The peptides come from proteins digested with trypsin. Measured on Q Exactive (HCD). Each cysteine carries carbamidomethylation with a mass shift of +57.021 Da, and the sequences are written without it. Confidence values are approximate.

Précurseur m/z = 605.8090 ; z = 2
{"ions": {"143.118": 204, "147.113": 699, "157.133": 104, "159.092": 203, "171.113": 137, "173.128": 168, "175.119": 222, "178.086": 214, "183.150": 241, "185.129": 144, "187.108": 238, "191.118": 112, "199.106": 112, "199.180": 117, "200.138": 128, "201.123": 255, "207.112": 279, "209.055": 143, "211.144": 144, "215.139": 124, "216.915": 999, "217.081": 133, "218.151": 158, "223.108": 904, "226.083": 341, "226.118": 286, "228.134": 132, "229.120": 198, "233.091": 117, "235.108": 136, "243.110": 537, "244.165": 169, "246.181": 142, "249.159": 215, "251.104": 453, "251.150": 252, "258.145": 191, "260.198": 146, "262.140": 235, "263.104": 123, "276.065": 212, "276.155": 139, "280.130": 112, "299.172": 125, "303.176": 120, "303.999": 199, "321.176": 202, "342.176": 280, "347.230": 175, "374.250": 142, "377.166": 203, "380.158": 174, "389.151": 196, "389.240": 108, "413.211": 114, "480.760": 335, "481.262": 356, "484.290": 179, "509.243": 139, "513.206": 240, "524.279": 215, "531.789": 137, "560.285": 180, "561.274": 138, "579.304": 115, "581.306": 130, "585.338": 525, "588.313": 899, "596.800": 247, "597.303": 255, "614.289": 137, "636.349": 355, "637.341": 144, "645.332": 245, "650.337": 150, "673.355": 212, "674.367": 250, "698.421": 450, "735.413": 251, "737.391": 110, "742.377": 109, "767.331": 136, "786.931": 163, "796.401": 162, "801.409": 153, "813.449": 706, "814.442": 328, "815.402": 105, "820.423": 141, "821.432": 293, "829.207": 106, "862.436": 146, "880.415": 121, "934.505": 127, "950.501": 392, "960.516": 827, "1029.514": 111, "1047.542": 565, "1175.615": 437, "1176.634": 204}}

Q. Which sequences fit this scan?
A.
1. YSFDITHTVK [99%]

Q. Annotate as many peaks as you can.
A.
y1	147.113
y2	246.181
y3	347.230
y4	484.290
y5	585.338
y6	698.421
y7	813.449
y8	960.516
y8²⁺	480.760
y9	1047.542
y9²⁺	524.279
b2	251.104
b4	513.206
b2-H2O	233.091
b3-H2O	380.158
a2	223.108
p-H2O²⁺	596.800
p-NH3²⁺	597.303
y8²⁺ iso1	481.262
Likely interfering peptide: NQVALNPQNTVFDAKR, 3+, precursor 605.65. Ions: y1 175.119, b2 243.110, b3 342.176, y3 374.250, y5 636.349, y6 735.413, y10 1175.615